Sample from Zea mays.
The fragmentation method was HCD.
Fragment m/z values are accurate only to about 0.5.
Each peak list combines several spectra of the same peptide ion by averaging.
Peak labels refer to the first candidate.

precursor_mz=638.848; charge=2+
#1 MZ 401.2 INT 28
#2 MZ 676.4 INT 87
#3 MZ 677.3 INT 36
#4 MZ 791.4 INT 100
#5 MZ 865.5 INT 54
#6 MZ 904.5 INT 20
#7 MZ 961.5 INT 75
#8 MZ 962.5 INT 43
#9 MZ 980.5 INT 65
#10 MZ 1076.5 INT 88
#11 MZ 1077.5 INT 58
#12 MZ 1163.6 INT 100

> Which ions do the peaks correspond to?
401.2  y3 +LIR
676.4  y5 +FQ
791.4  y6 +D
904.5  y7 +L
961.5  y8 +G
1076.5  y9 +D
1163.6  y10 +S
677.3  y5 M+1
962.5  y8 M+1
1077.5  y9 M+1

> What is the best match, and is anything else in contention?
1. ISDGLDFQLIR: confident, 99%